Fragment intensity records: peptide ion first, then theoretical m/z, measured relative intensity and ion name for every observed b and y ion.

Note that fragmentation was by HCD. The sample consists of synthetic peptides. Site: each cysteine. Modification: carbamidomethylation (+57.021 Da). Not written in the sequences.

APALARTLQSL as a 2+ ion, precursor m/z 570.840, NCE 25
{132.102, 0.090} "y1"
{169.097, 0.290} "b2"
{219.134, 0.510} "y2"
{240.134, 0.260} "b3"
{347.193, 0.150} "y3"
{353.218, 0.190} "b4"
{397.748, 0.030} "b8^2"
{424.255, 0.070} "b5"
{460.277, 0.020} "y4"
{461.777, 0.540} "b9^2"
{486.795, 0.030} "y9^2"
{505.293, 0.400} "b10^2"
{535.322, 1.000} "y10^2"
{561.324, 0.030} "y5"
{580.357, 0.070} "b6"
{681.404, 0.050} "b7"
{717.425, 0.140} "y6"
{788.462, 0.490} "y7"
{794.488, 0.290} "b8"
{901.547, 0.300} "y8"
{922.547, 0.510} "b9"
{972.584, 0.460} "y9"
{1009.579, 0.070} "b10"
{1069.636, 0.020} "y10"

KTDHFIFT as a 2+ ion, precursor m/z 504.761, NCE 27
{120.066, 0.210} "y1"
{267.134, 0.690} "y2"
{315.156, 0.160} "b5^2"
{345.177, 0.010} "b3"
{371.698, 0.420} "b6^2"
{380.218, 0.010} "y3"
{445.232, 0.690} "b7^2"
{482.236, 0.140} "b4"
{527.286, 0.010} "y4"
{629.304, 0.390} "b5"
{664.345, 0.020} "y5"
{742.388, 1.000} "b6"
{779.372, 0.020} "y6"
{880.420, 0.040} "y7"
{889.457, 0.240} "b7"

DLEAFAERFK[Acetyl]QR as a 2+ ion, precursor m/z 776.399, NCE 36
{175.119, 0.350} "y1"
{229.118, 0.520} "b2"
{303.178, 0.070} "y2"
{358.161, 0.410} "b3"
{429.198, 0.190} "b4"
{453.251, 0.020} "y6^2"
{473.283, 0.070} "y3"
{488.770, 0.050} "y7^2"
{562.304, 0.070} "y8^2"
{576.266, 0.040} "b5"
{597.823, 0.570} "y9^2"
{620.352, 0.190} "y4"
{647.304, 0.020} "b6"
{662.344, 0.070} "y10^2"
{718.886, 1.000} "y11^2"
{932.447, 0.050} "b8"
{976.532, 0.020} "y7"
{1079.516, 0.020} "b9"
{1123.601, 0.010} "y8"
{1194.638, 0.010} "y9"
{1249.621, 0.050} "b10"
{1377.680, 0.070} "b11"

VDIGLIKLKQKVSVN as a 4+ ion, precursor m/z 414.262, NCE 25
{133.061, 0.290} "y1"
{215.103, 0.140} "b2"
{232.129, 0.010} "y2"
{385.208, 0.010} "b4"
{442.954, 0.040} "y12^3"
{474.973, 0.060} "b13^3"
{480.648, 0.130} "y13^3"
{498.292, 0.010} "b5"
{507.996, 0.020} "b14^3"
{518.991, 0.260} "y14^3"
{522.332, 0.050} "y9^2"
{546.325, 0.020} "y5"
{578.874, 0.090} "y10^2"
{618.906, 0.010} "b11^2"
{635.416, 0.080} "y11^2"
{663.927, 1.000} "y12^2"
{674.383, 0.020} "y6"
{711.956, 0.240} "b13^2"
{802.478, 0.020} "y7"
{915.562, 0.010} "y8"

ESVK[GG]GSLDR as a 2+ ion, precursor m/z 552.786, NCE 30
{175.119, 0.090} "y1"
{217.082, 0.060} "b2"
{290.146, 0.050} "y2"
{316.150, 0.010} "b3"
{395.214, 0.280} "y6^2"
{403.230, 0.050} "y3"
{444.749, 0.240} "y7^2"
{488.265, 0.070} "y8^2"
{490.262, 0.100} "y4"
{547.283, 1.000} "y5"
{558.288, 0.030} "b4"
{615.310, 0.010} "b5"
{789.421, 0.310} "y6"
{888.490, 0.070} "y7"

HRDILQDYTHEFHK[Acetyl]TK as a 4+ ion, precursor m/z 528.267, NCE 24
{147.113, 0.140} "y1"
{205.101, 0.130} "b3^2"
{248.160, 0.050} "y2"
{261.643, 0.180} "b4^2"
{278.166, 0.040} "y4^2"
{318.185, 0.550} "b5^2"
{351.700, 0.250} "y5^2"
{382.214, 0.800} "b6^2"
{409.194, 0.120} "b3"
{416.222, 0.200} "y6^2"
{418.266, 0.110} "y3"
{427.211, 0.220} "b10^3"
{439.728, 0.530} "b7^2"
{470.225, 0.530} "b11^3"
{484.751, 0.210} "y7^2"
{492.569, 0.160} "y11^3"
{519.248, 0.320} "b12^3"
{521.259, 0.200} "b8^2"
{522.278, 0.480} "b4"
{530.263, 0.060} "y12^3"
{535.275, 0.270} "y8^2"
{555.325, 0.240} "y4"
{571.783, 0.160} "b9^2"
{616.807, 0.530} "y9^2"
{621.636, 0.070} "b14^3"
{635.362, 0.320} "b5"
{640.313, 0.190} "b10^2"
{655.318, 0.230} "b15^3"
{658.334, 0.130} "y15^3"
{674.320, 1.000} "y10^2"
{702.393, 0.310} "y5"
{704.834, 0.170} "b11^2"
{738.349, 0.740} "y11^2"
{763.421, 0.070} "b6"
{794.891, 0.060} "y12^2"
{831.436, 0.200} "y6"
{851.433, 0.050} "y13^2"

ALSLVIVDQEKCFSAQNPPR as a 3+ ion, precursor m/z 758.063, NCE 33
{175.119, 0.150} "y1"
{185.128, 0.540} "b2"
{272.160, 0.600} "b3"
{369.224, 1.000} "y3"
{385.245, 0.130} "b4"
{483.267, 0.360} "y4"
{484.313, 0.200} "b5"
{597.397, 0.040} "b6"
{602.798, 0.130} "y10^2"
{611.326, 0.220} "y5"
{667.320, 0.100} "y11^2"
{682.363, 0.320} "y6"
{731.349, 0.200} "y12^2"
{769.395, 0.540} "y7"
{788.862, 0.560} "y13^2"
{838.396, 0.640} "y14^2"
{894.939, 0.970} "y15^2"
{916.464, 0.480} "y8"
{944.473, 0.680} "y16^2"
{1001.015, 0.150} "y17^2"
{1044.531, 0.470} "y18^2"
{1076.494, 0.740} "y9"
{1204.589, 0.300} "y10"
{1333.632, 0.130} "y11"
{1576.717, 0.130} "y13"

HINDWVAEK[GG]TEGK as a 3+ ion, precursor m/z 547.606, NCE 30
{147.113, 0.080} "y1"
{204.134, 0.140} "y2"
{251.150, 0.100} "b2"
{333.177, 0.050} "y3"
{333.653, 0.290} "b5^2"
{338.685, 0.010} "y5^2"
{365.193, 0.020} "b3"
{383.188, 0.060} "b6^2"
{403.206, 0.040} "y6^2"
{434.225, 0.210} "y4"
{438.725, 0.200} "y7^2"
{480.220, 0.320} "b4"
{488.259, 0.050} "y8^2"
{666.299, 0.790} "b5"
{676.362, 0.270} "y5"
{765.368, 0.290} "b6"
{805.405, 0.290} "y6"
{836.405, 0.090} "b7"
{876.442, 1.000} "y7"
{965.448, 0.050} "b8"
{975.511, 0.080} "y8"

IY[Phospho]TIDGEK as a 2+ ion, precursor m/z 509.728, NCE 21
{147.113, 0.180} "y1"
{333.177, 0.520} "y3"
{357.121, 0.780} "b2"
{448.204, 0.180} "y4"
{458.169, 0.170} "b3"
{561.288, 0.130} "y5"
{571.253, 0.080} "b4"
{662.336, 1.000} "y6"
{686.280, 0.360} "b5"
{743.301, 0.020} "b6"
{872.344, 0.050} "b7"
{905.365, 0.800} "y7"

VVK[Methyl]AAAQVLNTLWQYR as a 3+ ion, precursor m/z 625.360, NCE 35
{175.119, 0.190} "y1"
{199.144, 0.030} "b2"
{277.687, 0.020} "b6^2"
{326.664, 0.010} "y4^2"
{338.182, 0.140} "y2"
{341.255, 0.020} "b3"
{341.716, 0.160} "b7^2"
{391.250, 0.060} "b8^2"
{412.292, 0.080} "b4"
{466.241, 0.200} "y3"
{483.329, 0.150} "b5"
{554.366, 0.280} "b6"
{652.320, 0.810} "y4"
{682.425, 1.000} "b7"
{765.404, 0.290} "y5"
{781.493, 0.560} "b8"
{866.452, 0.250} "y6"
{894.577, 0.090} "b9"
{980.495, 0.670} "y7"
{1008.620, 0.040} "b10"
{1093.579, 0.150} "y8"
{1192.647, 0.030} "y9"

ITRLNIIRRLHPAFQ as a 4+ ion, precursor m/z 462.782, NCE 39
{147.076, 0.577} "y1"
{186.124, 0.041} "b3^2"
{215.139, 0.093} "b2"
{294.145, 0.082} "y2"
{371.240, 0.041} "b3"
{379.584, 0.113} "b9^3"
{417.279, 0.031} "b10^3"
{462.965, 0.711} "b11^3"
{495.316, 1.000} "b12^3"
{518.995, 0.825} "b13^3"
{568.018, 0.062} "b14^3"
{568.872, 0.113} "b9^2"
{598.367, 0.093} "b5"
{625.414, 0.113} "b10^2"
{693.944, 0.155} "b11^2"
{711.451, 0.072} "b6"
{742.470, 0.093} "b12^2"
{777.989, 0.041} "b13^2"

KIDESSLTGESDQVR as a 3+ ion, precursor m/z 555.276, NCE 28
{175.119, 0.160} "y1"
{242.186, 0.030} "b2"
{274.187, 0.090} "y2"
{302.656, 0.060} "y5^2"
{330.664, 0.020} "b6^2"
{357.213, 0.030} "b3"
{395.688, 0.020} "y7^2"
{402.246, 0.180} "y3"
{437.729, 0.210} "b8^2"
{446.212, 0.190} "y8^2"
{466.240, 0.030} "b9^2"
{486.256, 0.030} "b4"
{517.273, 0.270} "y4"
{530.761, 0.030} "b10^2"
{573.288, 0.030} "b5"
{574.278, 0.030} "b11^2"
{604.305, 1.000} "y5"
{660.320, 0.480} "b6"
{733.348, 0.340} "y6"
{773.404, 0.620} "b7"
{790.369, 0.970} "y7"
{874.452, 0.180} "b8"
{891.417, 0.390} "y8"
{931.473, 0.110} "b9"
{1060.516, 0.040} "b10"

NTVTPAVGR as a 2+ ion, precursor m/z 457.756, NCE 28
{175.119, 0.060} "y1"
{216.098, 0.380} "b2"
{232.140, 0.030} "y2"
{250.153, 0.120} "y5^2"
{300.677, 0.040} "y6^2"
{315.166, 0.130} "b3"
{331.209, 0.010} "y3"
{402.246, 0.050} "y4"
{416.214, 0.090} "b4"
{499.299, 0.990} "y5"
{600.346, 1.000} "y6"
{699.415, 0.750} "y7"
{800.462, 0.020} "y8"

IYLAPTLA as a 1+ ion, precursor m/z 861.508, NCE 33
{203.139, 0.140} "y2"
{277.155, 0.830} "b2"
{304.187, 0.070} "y3"
{390.239, 0.520} "b3"
{401.239, 1.000} "y4"
{461.276, 0.080} "b4"
{472.277, 0.140} "y5"
{659.376, 0.050} "b6"